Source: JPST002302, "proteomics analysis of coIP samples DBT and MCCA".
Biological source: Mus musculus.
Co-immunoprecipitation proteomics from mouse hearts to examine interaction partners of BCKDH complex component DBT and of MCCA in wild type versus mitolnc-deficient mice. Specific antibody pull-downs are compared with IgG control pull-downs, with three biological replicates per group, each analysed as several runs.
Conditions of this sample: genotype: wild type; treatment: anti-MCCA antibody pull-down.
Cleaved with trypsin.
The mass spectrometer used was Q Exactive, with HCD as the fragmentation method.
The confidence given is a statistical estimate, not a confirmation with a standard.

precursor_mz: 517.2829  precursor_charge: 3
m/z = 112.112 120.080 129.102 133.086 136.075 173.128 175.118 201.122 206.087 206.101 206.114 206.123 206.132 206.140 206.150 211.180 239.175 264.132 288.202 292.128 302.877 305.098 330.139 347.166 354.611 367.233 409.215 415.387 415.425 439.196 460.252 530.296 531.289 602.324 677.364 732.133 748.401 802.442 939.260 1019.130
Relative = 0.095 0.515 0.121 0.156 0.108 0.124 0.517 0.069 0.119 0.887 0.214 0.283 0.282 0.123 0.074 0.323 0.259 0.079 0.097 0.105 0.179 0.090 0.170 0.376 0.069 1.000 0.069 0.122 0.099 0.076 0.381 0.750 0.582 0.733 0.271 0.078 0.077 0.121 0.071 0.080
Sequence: (+26)-VIQYFASIAAIGDR
How sure: fairly high, 90%
Modifications: an acetaldehyde adduct on the N-terminus
Monoisotopic mass: 1548.8300 Da
Precursor mass error: -2.0 ppm
Precursor neutral mass: 1548.827 Da
Ion assignments: y1 = 175.118; y3 = 347.166; y4 = 460.252; y5 = 531.289; y6 = 602.324; y8 = 802.442; b2 = 239.175; b3 = 367.233; b4 = 530.296; b5 = 677.364; b6 = 748.401; y3-NH3 = 330.139; a2 = 211.180; int. SI-CO = 173.128; int. SI = 201.122; int. QY-CO = 264.132; int. QY = 292.128; int. QYF = 439.196; F immonium = 120.080; Y immonium = 136.075